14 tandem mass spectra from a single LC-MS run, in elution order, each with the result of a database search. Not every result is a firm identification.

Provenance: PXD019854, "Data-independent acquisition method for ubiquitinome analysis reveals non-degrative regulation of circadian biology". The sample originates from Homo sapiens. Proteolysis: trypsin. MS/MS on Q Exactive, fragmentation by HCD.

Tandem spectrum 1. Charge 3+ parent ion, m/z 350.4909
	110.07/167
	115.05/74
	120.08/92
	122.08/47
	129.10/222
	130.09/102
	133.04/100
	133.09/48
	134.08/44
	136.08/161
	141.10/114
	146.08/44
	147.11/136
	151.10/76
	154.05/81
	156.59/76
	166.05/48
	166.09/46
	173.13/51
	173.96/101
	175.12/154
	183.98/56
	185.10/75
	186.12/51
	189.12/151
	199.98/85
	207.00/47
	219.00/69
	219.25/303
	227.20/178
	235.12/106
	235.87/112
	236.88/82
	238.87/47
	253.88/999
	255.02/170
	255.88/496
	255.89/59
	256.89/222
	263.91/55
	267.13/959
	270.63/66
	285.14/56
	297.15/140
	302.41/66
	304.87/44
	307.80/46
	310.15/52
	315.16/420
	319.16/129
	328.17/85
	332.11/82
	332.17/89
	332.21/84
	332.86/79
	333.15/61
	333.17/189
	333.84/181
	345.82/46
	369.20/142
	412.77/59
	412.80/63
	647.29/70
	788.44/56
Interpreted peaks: 175.12: y(1) +R, 156.59: y(2)++ +H, 369.20: y(3) +G, 185.10: y(3)++, 647.29: y(5) +YD, 133.04: a(1), 110.07: imm. H, 136.08: imm. Y
Interpretation: C[+57.0215]K[+114.0429]YDGHR [long shot, 30%]; alternatively none of these [likely, 70%]

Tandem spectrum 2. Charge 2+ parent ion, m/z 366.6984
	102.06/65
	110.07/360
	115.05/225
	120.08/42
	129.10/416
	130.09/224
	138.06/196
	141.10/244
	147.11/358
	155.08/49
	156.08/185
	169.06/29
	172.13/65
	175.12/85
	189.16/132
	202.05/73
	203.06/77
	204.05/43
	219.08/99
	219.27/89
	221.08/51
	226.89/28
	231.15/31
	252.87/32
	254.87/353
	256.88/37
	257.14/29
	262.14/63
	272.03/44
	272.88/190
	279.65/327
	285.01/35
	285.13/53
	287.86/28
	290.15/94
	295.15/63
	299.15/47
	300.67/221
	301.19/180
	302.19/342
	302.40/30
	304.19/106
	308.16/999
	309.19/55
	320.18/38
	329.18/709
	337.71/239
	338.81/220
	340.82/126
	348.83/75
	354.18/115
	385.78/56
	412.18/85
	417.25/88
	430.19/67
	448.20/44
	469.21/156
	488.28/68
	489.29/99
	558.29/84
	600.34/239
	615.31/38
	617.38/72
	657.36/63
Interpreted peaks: no ion series assigned
Interpretation: unknown

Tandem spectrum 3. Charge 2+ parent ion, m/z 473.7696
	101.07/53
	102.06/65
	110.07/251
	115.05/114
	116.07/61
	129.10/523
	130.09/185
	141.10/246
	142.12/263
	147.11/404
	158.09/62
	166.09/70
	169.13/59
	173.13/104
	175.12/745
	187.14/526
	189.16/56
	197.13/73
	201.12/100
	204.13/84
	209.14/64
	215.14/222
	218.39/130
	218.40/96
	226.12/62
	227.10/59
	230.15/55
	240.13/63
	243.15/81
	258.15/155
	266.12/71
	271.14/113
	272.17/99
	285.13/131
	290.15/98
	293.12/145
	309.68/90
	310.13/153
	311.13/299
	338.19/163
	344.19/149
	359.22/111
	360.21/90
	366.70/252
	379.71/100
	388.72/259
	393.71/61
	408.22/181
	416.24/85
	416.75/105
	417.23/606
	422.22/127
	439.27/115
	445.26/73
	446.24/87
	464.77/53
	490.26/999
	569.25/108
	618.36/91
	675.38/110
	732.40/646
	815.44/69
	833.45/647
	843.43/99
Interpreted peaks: 175.12: y(1) +R, 290.15: y(2) +D, 490.26: y(4) +TV, 732.40: y(5) +K[+114.0429], 366.70: y(5)++, 833.45: y(6) +T, 417.23: y(6)++, 215.14: b(2) +IT, 158.09: y(1)-NH3, 815.44: y(6)-H2O, 408.22: y(6)-H2O++, 197.13: b(2)-H2O, 439.27: b(3)-H2O, 187.14: a(2), 464.77: precursor-H2O++, 173.13: internal TV-CO, 201.12: internal TV, 344.19: internal TK[+114.0429]
Interpretation: ITK[+114.0429]TVDR [very likely, 85%]; alternatively none of these [long shot, 15%]
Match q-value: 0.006

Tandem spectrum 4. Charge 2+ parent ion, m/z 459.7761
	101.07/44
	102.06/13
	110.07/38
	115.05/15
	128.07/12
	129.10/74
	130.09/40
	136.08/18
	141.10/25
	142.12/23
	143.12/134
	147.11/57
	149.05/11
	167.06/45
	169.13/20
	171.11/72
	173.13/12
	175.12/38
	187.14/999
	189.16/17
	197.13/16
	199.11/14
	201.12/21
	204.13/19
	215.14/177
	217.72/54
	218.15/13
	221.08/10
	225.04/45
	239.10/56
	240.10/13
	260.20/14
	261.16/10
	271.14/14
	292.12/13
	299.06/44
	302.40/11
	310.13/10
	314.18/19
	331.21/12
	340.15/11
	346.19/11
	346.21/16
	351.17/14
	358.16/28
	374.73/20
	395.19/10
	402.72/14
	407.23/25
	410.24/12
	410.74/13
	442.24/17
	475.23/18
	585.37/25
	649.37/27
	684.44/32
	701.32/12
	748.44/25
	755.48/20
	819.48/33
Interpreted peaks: 147.11: y(1) +K, 260.20: y(2) +L, 407.23: y(3) +M[+15.9949], 649.37: y(4) +K[+114.0429], 748.44: y(5) +V, 374.73: y(5)++, 819.48: y(6) +A, 410.24: y(6)++, 171.11: b(2) +VA, 129.10: y(1)-H2O, 130.09: y(1)-NH3, 585.37: y(4)-CH4SO, 684.44: y(5)-CH4SO, 755.48: y(6)-CH4SO, 143.12: a(2)
Interpretation: VAVK[+114.0429]M[+15.9949]LK [very likely, 85%]; alternatively VAVK[+114.0429]M[+15.9949]IK [long shot, 10%]
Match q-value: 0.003

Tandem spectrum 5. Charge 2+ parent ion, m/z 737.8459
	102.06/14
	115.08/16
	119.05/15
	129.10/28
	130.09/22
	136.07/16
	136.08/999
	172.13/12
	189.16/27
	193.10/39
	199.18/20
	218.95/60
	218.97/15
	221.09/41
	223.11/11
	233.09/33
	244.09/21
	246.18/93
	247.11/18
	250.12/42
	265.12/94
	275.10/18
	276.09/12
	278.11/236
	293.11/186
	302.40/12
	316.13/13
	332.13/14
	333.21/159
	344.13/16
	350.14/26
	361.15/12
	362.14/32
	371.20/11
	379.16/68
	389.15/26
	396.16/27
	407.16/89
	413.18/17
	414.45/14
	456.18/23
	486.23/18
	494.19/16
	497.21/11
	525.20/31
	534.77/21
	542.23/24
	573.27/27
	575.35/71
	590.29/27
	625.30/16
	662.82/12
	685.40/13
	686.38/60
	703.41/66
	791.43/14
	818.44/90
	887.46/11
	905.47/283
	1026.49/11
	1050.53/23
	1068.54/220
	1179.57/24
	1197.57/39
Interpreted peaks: no ion series assigned
Interpretation: unidentified

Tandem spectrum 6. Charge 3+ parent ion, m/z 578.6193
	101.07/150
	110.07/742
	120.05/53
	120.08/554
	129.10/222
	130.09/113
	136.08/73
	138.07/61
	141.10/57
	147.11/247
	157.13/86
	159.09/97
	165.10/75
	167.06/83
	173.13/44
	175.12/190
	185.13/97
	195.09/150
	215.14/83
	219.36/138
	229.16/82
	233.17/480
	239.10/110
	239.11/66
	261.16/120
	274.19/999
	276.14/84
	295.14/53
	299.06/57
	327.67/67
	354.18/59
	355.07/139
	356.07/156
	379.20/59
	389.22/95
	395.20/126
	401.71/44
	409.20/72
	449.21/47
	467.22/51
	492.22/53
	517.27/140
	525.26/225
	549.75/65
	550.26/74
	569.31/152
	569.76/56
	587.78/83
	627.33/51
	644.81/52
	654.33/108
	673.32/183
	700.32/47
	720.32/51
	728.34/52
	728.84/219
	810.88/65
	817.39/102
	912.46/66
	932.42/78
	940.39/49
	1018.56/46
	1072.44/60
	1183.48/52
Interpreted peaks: 175.12: y(1) +R, 274.19: y(2) +V, 517.27: y(4) +QD, 654.33: y(5) +H, 327.67: y(5)++, 817.39: y(6) +Y, 409.20: y(6)++, 932.42: y(7) +D, 587.78: y(8)++ +K[+114.0429], 644.81: y(9)++ +N, 449.21: y(10)+++ +G, 810.88: y(12)++ +FQ, 261.16: b(2) +IF, 389.22: b(3) +Q, 401.71: b(6)++ +GNK[+114.0429], 673.32: b(10)++, 728.34: y(11)-H2O++, 728.84: y(11)-NH3++, 233.17: a(2), 276.14: internal FQ, 101.07: imm. Q, 110.07: imm. H, 120.08: imm. F, 136.08: imm. Y
Interpretation: IFQGNK[+114.0429]DYHQDVR [near certain, 99%]
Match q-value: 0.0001

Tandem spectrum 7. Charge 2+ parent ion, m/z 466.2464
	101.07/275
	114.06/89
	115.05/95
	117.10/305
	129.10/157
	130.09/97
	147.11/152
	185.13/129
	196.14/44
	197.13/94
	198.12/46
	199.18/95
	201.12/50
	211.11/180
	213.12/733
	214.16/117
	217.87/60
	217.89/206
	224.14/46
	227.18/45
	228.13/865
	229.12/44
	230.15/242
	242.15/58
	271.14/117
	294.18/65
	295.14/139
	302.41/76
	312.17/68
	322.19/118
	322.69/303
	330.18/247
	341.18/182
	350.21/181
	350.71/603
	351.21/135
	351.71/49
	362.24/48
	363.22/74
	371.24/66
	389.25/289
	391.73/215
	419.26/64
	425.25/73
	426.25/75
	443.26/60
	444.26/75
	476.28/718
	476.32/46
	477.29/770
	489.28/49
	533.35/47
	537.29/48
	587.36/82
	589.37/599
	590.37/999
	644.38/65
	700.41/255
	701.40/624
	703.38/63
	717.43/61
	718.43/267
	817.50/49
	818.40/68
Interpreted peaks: 489.28: y(4), 703.38: y(6) +DV, 818.40: y(7) +D, 229.12: b(2) +ID, 211.11: b(2)-H2O, 201.12: a(2)
Interpretation: IDDVVNTR [toss-up, 40%]; alternatively none of these [toss-up, 60%]

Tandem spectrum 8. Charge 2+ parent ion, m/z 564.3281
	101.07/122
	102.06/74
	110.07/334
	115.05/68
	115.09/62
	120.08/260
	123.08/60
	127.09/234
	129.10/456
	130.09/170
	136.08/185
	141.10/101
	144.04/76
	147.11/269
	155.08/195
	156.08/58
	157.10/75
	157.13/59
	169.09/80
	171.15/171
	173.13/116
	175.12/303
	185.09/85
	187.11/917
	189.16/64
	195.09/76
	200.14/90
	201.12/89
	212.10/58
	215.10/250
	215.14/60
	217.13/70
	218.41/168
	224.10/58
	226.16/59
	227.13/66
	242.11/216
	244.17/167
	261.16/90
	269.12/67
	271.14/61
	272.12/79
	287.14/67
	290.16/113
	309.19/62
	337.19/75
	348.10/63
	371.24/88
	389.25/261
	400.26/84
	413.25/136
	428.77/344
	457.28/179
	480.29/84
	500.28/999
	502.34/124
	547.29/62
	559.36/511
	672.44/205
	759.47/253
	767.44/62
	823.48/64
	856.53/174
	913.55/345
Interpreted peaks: 147.11: y(1) +K, 389.25: y(2) +K[+114.0429], 502.34: y(3) +L, 559.36: y(4) +G, 672.44: y(5) +L, 759.47: y(6) +S, 856.53: y(7) +P, 428.77: y(7)++, 913.55: y(8) +G, 457.28: y(8)++, 215.10: b(2) +DV, 272.12: b(3) +G, 129.10: y(1)-H2O, 130.09: y(1)-NH3, 371.24: y(6)-H2O++, 187.11: a(2), 224.10: internal GPS-H2O, 242.11: internal GPS, 413.25: internal GLK[+114.0429]
Interpretation: DVGPSLGLK[+114.0429]K [near certain, 99%]
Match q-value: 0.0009

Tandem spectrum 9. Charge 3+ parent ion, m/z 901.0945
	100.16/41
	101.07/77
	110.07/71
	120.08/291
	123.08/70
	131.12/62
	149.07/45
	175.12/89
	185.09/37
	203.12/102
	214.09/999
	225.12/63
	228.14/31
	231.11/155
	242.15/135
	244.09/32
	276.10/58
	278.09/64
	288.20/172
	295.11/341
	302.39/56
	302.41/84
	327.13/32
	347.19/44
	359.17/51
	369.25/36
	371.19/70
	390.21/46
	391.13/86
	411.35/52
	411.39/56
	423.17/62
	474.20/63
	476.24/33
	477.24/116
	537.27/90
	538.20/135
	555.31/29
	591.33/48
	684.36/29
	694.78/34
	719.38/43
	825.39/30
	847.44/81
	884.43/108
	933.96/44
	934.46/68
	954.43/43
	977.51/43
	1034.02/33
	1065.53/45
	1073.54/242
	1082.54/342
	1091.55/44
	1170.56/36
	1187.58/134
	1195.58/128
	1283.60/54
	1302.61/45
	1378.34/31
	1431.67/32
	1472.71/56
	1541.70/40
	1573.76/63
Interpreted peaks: 175.12: y(1) +R, 390.21: y(3) +SQ, 477.24: y(4) +S, 719.38: y(5) +K[+114.0429], 847.44: y(6) +Q, 1073.54: y(8) +PE, 537.27: y(8)++, 1187.58: y(9) +N, 1302.61: y(10) +D, 1472.71: y(12) +GL, 1573.76: y(13) +T, 884.43: y(15)++ +GH, 933.96: y(16)++ +V, 1034.02: y(18)++ +SL, 1082.54: y(19)++ +P, 295.11: b(2) +FM[+15.9949], 423.17: b(3) +Q, 538.20: b(4) +D, 1170.56: y(9)-NH3, 1195.58: y(21)-NH3++, 231.11: b(2)-CH4SO, 359.17: b(3)-CH4SO, 474.20: b(4)-CH4SO, 185.09: internal PS, 244.09: internal QD, 276.10: internal M[+15.9949]Q, 327.13: internal DNP, 391.13: internal M[+15.9949]QD, 591.33: internal PSLVGH, 101.07: imm. Q, 110.07: imm. H, 120.08: imm. F, 934.46: y(16)++ 13C
Interpretation: FM[+15.9949]QDPSLVGHTGLDNPEQK[+114.0429]SSQR [near certain, 99%]
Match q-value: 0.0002

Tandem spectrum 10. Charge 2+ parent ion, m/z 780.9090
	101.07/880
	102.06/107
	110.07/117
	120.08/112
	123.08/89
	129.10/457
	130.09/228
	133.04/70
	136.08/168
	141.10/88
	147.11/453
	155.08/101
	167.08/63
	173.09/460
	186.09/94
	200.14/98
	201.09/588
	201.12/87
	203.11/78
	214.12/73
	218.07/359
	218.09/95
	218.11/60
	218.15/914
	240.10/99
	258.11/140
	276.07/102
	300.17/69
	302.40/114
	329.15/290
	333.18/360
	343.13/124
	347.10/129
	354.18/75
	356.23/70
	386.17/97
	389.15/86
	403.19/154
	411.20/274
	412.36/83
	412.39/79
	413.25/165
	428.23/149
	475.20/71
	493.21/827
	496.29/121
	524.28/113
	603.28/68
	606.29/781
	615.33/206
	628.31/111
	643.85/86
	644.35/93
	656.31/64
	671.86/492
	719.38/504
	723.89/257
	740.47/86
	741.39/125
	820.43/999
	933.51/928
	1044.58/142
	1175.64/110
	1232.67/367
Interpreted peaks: 147.11: y(1) +K, 218.15: y(2) +A, 333.18: y(3) +D, 493.21: y(4) +C[+57.0215], 606.29: y(5) +L, 719.38: y(6) +L, 820.43: y(7) +T, 933.51: y(8) +L, 1175.64: y(9) +K[+114.0429], 1232.67: y(10) +G, 201.09: b(2) +AE, 329.15: b(3) +Q, 386.17: b(4) +G, 628.31: b(5) +K[+114.0429], 741.39: b(6) +L, 129.10: y(1)-H2O, 130.09: y(1)-NH3, 200.14: y(2)-H2O, 201.12: y(2)-NH3, 475.20: y(4)-H2O, 671.86: y(11)-H2O++, 173.09: a(2), 186.09: internal QG, 240.10: internal EQ-H2O, 258.11: internal EQ, 276.07: internal C[+57.0215]D, 300.17: internal GK[+114.0429], 347.10: internal C[+57.0215]DA, 356.23: internal K[+114.0429]L, 389.15: internal LC[+57.0215]D, 413.25: internal GK[+114.0429]L, 428.23: internal QGK[+114.0429], 101.07: imm. Q, 102.06: imm. E, 133.04: imm. C(cam)
Interpretation: AEQGK[+114.0429]LTLLC[+57.0215]DAK [near certain, 99%]
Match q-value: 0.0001

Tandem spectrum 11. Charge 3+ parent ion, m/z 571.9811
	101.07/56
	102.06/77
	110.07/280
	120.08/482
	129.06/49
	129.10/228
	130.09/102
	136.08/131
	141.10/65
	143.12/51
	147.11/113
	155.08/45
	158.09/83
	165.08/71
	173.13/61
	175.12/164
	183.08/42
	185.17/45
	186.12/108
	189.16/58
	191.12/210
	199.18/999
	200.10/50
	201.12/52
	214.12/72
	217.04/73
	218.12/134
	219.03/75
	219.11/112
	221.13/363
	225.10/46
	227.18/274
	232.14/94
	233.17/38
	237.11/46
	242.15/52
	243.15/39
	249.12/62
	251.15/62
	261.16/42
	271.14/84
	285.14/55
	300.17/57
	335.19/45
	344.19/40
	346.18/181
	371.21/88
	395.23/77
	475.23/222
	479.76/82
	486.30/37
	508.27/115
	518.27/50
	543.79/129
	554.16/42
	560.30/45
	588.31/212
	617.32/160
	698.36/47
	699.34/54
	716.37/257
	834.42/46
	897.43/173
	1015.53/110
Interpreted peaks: no ion series assigned
Interpretation: unassigned

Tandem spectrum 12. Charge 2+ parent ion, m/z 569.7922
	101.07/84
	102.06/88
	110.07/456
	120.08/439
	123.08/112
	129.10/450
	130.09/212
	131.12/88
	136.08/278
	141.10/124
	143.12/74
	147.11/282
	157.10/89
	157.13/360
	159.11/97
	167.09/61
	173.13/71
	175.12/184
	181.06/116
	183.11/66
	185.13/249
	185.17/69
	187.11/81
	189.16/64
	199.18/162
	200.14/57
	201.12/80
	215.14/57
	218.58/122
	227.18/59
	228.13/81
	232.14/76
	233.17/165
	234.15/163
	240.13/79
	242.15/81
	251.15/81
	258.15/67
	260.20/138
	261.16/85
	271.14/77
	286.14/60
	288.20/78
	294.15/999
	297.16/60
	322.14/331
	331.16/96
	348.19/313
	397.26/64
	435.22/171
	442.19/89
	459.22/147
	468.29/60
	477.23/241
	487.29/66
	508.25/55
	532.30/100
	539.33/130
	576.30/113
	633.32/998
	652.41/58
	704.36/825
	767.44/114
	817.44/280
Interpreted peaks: no ion series assigned
Interpretation: none found

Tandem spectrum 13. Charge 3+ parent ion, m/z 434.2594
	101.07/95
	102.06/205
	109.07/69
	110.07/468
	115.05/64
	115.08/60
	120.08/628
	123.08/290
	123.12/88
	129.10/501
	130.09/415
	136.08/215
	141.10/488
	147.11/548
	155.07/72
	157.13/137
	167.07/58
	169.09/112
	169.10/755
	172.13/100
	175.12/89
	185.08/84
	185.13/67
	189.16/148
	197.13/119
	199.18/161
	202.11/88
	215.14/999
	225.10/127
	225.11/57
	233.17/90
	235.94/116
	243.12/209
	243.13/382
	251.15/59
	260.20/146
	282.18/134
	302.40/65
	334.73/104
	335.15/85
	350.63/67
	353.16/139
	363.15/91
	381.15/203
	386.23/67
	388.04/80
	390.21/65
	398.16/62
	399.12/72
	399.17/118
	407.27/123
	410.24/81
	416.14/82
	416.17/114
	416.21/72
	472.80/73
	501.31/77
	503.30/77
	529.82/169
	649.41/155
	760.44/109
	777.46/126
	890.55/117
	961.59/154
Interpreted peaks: 147.11: y(1) +K, 260.20: y(2) +I, 407.27: y(3) +F, 649.41: y(4) +K[+114.0429], 777.46: y(5) +Q, 890.55: y(6) +I, 961.59: y(7) +A, 529.82: y(8)++ +P, 243.13: b(2) +LE, 129.10: y(1)-H2O, 130.09: y(1)-NH3, 760.44: y(5)-NH3, 215.14: a(2), 282.18: internal PAI, 410.24: internal PAIQ, 503.30: internal K[+114.0429]FI, 101.07: imm. Q, 102.06: imm. E, 120.08: imm. F
Interpretation: LEPAIQK[+114.0429]FIK [near certain, 99%]
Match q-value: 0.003

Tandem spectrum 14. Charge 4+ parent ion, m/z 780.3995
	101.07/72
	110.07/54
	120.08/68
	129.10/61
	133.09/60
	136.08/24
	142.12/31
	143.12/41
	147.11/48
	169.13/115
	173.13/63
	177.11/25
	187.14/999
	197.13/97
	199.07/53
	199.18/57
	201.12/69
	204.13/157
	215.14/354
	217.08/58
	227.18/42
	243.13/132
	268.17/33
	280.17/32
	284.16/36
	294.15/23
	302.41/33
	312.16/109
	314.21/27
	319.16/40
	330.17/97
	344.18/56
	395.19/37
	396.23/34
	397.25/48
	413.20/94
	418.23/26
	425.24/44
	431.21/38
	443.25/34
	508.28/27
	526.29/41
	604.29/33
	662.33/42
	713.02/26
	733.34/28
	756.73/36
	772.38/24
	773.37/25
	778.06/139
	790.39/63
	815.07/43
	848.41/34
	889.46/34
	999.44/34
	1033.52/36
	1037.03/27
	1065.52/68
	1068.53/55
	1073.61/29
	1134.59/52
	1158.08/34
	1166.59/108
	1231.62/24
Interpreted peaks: no ion series assigned
Interpretation: no confident match
Part of the spectrum fits: TIESILEPVAQQISHLVIM[+15.9949]HEEGEVDGK (4+), giving 147.11: y(1), 204.13: y(2), 215.14: b(2), 319.16: y(3), 344.18: b(3), 418.23: y(4), 431.21: b(4), 604.29: y(6), 733.34: y(7), 999.44: y(9)